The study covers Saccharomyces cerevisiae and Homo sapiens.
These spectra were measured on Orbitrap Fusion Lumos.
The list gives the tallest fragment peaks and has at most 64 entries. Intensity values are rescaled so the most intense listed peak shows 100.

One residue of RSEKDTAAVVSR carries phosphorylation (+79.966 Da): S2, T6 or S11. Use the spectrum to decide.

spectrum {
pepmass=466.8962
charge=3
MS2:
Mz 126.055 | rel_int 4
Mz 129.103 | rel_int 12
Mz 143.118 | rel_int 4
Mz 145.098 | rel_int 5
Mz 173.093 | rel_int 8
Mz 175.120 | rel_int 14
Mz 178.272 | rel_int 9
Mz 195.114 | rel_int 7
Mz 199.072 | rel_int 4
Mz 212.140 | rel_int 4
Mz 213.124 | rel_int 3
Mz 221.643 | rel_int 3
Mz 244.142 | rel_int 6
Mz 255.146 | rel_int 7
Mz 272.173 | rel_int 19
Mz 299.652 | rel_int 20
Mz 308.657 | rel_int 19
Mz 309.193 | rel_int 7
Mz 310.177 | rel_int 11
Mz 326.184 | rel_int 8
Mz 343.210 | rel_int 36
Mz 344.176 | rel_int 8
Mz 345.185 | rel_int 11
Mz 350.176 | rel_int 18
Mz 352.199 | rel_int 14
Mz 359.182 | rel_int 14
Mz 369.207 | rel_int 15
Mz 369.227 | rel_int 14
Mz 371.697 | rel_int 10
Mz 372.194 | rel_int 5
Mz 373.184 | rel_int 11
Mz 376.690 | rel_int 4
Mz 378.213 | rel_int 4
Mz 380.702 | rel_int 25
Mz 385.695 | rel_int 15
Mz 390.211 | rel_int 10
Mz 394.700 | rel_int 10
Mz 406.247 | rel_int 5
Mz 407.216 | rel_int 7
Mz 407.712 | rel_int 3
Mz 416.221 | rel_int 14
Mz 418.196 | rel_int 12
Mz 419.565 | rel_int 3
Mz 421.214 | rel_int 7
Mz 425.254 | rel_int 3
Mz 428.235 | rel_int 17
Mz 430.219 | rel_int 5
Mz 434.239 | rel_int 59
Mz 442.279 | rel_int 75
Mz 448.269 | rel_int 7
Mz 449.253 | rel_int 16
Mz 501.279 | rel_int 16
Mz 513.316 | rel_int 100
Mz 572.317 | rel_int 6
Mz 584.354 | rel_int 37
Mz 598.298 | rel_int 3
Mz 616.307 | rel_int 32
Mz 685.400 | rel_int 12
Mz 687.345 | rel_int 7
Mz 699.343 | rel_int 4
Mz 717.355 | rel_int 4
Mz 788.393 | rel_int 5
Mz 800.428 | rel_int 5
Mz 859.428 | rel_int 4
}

b6 2+ at 359.182, b7 2+ at 394.700 and b8 2+ at 430.219: consistent with S11, not with T6. Putting the modification on S11 matches b5 2+ at 308.657, b4 at 501.279 and b5 at 616.307; putting it on S2 does not. S11 is the site: RSEKDTAAVVS(+79.97)R.

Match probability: 99%
Explained peaks: int. TA-CO (145.10), int. TA (173.09), y1 (175.12), y4-H3PO4 2+ (221.64), b2 (244.14), b5-H2O 2+ (299.65), b5 2+ (308.66), y3-H3PO4 (343.21), b6-H2O 2+ (350.18), b6 2+ (359.18), b3 (373.18), b7-H2O 2+ (385.70), b7 2+ (394.70), int. KDTA (416.22), b8-H2O 2+ (421.21), b8 2+ (430.22), precursor-H3PO4 3+ (434.24), y4-H3PO4 (442.28), b4 (501.28), y5-H3PO4 (513.32), y6-H3PO4 (584.35), b5-H2O (598.30), b5 (616.31), y7-H3PO4 (685.40), b6-H2O (699.34), b6 (717.36), b7 (788.39), y8-H3PO4 (800.43), b8 (859.43)